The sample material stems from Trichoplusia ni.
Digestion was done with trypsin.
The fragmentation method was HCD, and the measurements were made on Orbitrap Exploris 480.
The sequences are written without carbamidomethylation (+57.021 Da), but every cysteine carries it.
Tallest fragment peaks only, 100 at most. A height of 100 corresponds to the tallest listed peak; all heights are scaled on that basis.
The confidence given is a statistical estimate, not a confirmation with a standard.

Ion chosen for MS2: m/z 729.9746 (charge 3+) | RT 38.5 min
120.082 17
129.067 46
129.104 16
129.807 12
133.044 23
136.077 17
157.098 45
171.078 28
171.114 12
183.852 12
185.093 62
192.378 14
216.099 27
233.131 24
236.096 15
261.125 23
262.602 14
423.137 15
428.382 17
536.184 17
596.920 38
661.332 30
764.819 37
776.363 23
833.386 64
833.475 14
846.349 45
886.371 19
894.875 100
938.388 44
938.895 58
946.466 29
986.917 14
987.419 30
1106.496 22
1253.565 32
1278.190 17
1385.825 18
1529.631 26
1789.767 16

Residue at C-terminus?
Residue: lysine (K).

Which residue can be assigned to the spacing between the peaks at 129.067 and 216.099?
The two peaks differ by 87.032; this matches serine (S), residue mass 87.032.

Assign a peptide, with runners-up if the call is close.
1. GASPSPYCDFCLGDDRENK - 0.99

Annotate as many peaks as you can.
m/z 120.08: immonium F
m/z 129.07: b2
m/z 129.10: y1-H2O
m/z 133.04: immonium C(cam)
m/z 136.08: immonium Y
m/z 157.10: SP-CO internal
m/z 171.11: LG internal
m/z 185.09: SP internal
m/z 216.10: b3
m/z 233.13: PY-CO internal
m/z 261.13: PY internal
m/z 423.14: CDF internal
m/z 536.18: PYCD internal
m/z 661.33: y5
m/z 764.82: y12 2+
m/z 776.36: y6
m/z 833.39: y7
m/z 846.35: y13 2+
m/z 886.37: y14-NH3 2+
m/z 894.88: y14 2+
m/z 938.39: y15 2+
m/z 938.90: y15 2+ M+1
m/z 946.47: y8
m/z 986.92: y16 2+
m/z 987.42: y16 2+ M+1
m/z 1106.50: y9
m/z 1253.57: y10